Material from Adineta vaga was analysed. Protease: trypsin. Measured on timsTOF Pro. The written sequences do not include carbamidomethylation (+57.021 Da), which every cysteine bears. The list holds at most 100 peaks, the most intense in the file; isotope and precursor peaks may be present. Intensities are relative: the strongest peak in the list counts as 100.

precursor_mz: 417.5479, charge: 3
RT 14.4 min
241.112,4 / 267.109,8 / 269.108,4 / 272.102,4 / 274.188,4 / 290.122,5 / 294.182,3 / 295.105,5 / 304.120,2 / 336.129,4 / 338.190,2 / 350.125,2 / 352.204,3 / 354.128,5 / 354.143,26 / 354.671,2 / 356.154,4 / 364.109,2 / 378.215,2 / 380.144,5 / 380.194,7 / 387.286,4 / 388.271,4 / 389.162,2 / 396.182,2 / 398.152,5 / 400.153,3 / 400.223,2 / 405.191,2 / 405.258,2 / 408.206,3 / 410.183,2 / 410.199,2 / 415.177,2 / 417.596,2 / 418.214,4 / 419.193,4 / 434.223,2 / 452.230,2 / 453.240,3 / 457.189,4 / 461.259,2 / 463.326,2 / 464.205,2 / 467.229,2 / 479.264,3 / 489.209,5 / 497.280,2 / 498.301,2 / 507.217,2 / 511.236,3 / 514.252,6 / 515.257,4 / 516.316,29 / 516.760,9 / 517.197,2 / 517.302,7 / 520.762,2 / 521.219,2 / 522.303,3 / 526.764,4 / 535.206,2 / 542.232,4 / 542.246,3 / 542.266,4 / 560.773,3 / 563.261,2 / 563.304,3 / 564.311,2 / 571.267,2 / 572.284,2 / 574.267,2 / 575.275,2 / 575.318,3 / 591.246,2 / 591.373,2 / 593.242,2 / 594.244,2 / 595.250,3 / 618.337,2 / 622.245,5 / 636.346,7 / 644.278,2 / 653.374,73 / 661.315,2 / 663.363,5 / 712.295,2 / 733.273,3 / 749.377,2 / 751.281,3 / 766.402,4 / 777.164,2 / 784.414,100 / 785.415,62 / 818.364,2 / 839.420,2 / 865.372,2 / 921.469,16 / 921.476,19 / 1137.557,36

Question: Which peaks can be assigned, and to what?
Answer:
* 274.188 = y2+
* 516.316 = y4+
* 653.374 = y5+
* 784.414 = y6+
* 921.469 = y7+
* 1137.557 = y9+
* 467.229 = b4+
* 498.301 = y4-H2O+
* 636.346 = y5-NH3+
* 766.402 = y6-H2O+
* 452.230 = y7-H2O++
* 516.760 = y8-H2O++
* 560.773 = y9-NH3++
* 241.112 = int. HM-CO
* 267.109 = int. EH
* 269.108 = int. HM
* 336.129 = int. SEH-H2O
* 354.143 = int. SEH
* 380.194 = int. HEI
* 398.152 = int. EHM
* 479.264 = int. HEIV
* 511.236 = int. MHEI
* 535.206 = int. EHMH
* 785.415 = y6+ M+1

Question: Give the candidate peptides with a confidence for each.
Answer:
  LSEHMHEIVR [95%]